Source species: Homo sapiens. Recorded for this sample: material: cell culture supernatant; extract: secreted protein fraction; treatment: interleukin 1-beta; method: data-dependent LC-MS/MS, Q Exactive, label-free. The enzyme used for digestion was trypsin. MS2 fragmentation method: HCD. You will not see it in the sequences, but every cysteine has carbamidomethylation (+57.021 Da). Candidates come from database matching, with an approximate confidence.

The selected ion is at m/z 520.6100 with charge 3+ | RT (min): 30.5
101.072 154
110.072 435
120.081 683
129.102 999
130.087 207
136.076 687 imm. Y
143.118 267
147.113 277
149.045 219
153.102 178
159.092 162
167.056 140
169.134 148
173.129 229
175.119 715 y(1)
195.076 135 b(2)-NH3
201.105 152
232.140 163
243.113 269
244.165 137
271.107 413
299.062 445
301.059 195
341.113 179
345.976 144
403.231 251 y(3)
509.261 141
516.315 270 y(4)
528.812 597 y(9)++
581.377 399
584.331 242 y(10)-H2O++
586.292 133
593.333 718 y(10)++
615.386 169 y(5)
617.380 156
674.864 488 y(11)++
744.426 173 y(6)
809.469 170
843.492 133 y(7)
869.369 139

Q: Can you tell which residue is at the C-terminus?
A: Arginine, i.e. R.

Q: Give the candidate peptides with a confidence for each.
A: NPYEGRVEVLVER, probability 99%

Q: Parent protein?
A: Lysyl oxidase homolog 2 (LOXL2, Q9Y4K0), residues 442 to 454.